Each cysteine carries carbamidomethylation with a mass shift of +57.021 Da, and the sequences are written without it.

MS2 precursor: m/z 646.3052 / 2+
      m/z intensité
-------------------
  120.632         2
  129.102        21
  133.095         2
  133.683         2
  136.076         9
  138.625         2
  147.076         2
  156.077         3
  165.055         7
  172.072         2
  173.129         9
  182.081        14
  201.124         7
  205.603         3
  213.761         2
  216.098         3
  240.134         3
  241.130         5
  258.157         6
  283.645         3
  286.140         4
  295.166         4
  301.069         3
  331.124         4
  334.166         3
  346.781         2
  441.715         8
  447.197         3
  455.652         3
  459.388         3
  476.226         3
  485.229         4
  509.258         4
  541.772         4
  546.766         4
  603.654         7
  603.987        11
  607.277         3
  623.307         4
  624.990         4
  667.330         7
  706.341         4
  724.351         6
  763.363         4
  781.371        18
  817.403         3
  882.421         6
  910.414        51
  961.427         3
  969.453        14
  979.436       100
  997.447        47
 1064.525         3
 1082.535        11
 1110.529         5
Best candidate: TRHNGTGGESIY
Estimated probability: 0.99
Runners-up: none
Mods: none
Elemental formula: C53H82N18O20
Mass error: +0.4 ppm
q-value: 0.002
From protein: Peptidyl-prolyl cis-trans isomerase 1 (cyn-1, P52009)
Position in protein: 93-104
Precursor neutral mass: 1290.596 Da
Order taken from the database: T1-R2, H3-N4, G5-T6
Interpreted peaks:
  182.081 y1+
  295.166 y2+
  258.157 b2+
  509.258 b4+
  667.330 b6+
  334.166 b6++
  724.351 b7+
  781.371 b8+
  910.414 b9+
  997.447 b10+
  1110.529 b11+
  607.277 y6-H2O+
  241.130 b2-NH3+
  706.341 b7-H2O+
  763.363 b8-H2O+
  447.197 b9-NH3++
  979.436 b10-H2O+
  546.766 b11-H2O++
  882.421 a9+
  969.453 a10+
  1082.535 a11+
  172.072 int. NG
  173.129 int. SI-CO
  201.124 int. SI
  216.098 int. GTG
  331.124 int. GGES
  136.076 immonium Y

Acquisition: The biological material was derived from Caenorhabditis elegans. The protease here was chymotrypsin.